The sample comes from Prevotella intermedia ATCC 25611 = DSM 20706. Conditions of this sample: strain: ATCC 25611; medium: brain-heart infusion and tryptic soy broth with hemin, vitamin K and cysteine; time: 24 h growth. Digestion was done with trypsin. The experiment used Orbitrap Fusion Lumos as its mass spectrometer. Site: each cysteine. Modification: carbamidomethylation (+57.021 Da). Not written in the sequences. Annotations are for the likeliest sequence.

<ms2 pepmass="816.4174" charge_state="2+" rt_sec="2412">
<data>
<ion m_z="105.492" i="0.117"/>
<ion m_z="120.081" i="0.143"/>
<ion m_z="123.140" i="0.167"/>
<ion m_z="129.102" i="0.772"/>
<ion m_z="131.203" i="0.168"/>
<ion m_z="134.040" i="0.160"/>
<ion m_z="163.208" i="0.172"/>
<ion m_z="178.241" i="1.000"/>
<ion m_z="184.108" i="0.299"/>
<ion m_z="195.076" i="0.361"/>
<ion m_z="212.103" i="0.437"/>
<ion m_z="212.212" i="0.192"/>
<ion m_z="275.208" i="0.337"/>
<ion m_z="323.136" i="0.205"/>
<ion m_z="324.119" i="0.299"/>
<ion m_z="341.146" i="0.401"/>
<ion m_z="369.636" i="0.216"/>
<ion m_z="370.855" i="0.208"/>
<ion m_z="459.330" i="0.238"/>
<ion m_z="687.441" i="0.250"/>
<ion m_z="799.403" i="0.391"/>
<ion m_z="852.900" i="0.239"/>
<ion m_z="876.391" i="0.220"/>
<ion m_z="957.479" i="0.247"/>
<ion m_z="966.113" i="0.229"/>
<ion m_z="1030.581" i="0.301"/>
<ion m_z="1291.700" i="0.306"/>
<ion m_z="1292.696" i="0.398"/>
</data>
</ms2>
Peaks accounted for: Imm-F 120.081; y1-18 129.102; a2 184.108; b2-17 195.076; b2 212.103; y2 275.208; b3-18 323.136; b3-17 324.119; b3 341.146; y4 459.330; y6 687.441; y9 1030.581; y11 1291.700; y11 13C 1292.696
Best match: NPENFDEVVEALKK (good, 90%)
Precursor error: -0.0 ppm
Intensity explained: 56%
Backbone bonds with an ion: 6 of 13
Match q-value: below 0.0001
Measured neutral mass: 1630.820 Da
Order not shown by the fragments: N1-P2, N4-F5, D6-V8, V9-E10, A11-L12